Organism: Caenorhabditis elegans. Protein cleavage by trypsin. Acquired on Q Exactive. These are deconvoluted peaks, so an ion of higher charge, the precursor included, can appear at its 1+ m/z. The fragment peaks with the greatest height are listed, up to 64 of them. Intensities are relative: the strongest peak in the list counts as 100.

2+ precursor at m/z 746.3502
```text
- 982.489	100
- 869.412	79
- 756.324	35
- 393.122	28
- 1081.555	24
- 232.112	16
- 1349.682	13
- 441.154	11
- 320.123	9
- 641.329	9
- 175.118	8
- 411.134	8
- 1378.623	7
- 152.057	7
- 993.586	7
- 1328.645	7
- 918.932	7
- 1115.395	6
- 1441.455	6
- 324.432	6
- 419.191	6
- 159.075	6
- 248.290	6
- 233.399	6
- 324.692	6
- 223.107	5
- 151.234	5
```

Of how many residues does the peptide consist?
12 residues.

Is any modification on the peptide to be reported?
Yes. What should be reported: carbamidomethylation on C3.

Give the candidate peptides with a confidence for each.
- YSC(+57.02)VIIDEAHER, probability 99%

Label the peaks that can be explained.
175.118 (y1), 223.107 (a2), 393.122 (b3-H2O), 411.134 (b3), 756.324 (y6), 869.412 (y7), 982.489 (y8), 1081.555 (y9), 1328.645 (y11)